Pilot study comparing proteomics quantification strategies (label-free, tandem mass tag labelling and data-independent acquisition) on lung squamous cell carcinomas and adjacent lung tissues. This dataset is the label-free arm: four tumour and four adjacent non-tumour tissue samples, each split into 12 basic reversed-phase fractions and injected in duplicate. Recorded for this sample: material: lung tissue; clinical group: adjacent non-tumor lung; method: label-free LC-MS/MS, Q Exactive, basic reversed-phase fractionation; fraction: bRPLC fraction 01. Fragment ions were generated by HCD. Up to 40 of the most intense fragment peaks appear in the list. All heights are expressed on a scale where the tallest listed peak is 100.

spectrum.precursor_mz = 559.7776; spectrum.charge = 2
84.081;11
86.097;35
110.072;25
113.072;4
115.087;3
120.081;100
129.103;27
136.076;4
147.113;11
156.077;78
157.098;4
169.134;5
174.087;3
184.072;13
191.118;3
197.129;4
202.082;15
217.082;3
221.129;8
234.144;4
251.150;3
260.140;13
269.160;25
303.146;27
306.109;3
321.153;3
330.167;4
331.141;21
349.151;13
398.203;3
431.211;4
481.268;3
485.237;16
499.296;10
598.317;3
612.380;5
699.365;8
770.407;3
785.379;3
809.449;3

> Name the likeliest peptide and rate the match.
(carb)-GTFATLSELH - confident, 99%

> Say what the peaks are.
| m/z | ion |
|---|---|
| 86.097 | L/I immonium |
| 110.072 | H immonium |
| 120.081 | F immonium |
| 156.077 | y1 |
| 174.087 | a2 |
| 184.072 | b2-H2O |
| 202.082 | b2 |
| 217.082 | internal SE |
| 251.150 | y2-H2O |
| 269.160 | y2 |
| 321.153 | a3 |
| 330.167 | internal LSE |
| 331.141 | b3-H2O |
| 349.151 | b3 |
| 398.203 | y3 |
| 431.211 | internal TLSE |
| 485.237 | y4 |
| 598.317 | y5 |
| 699.365 | y6 |
| 770.407 | y7 |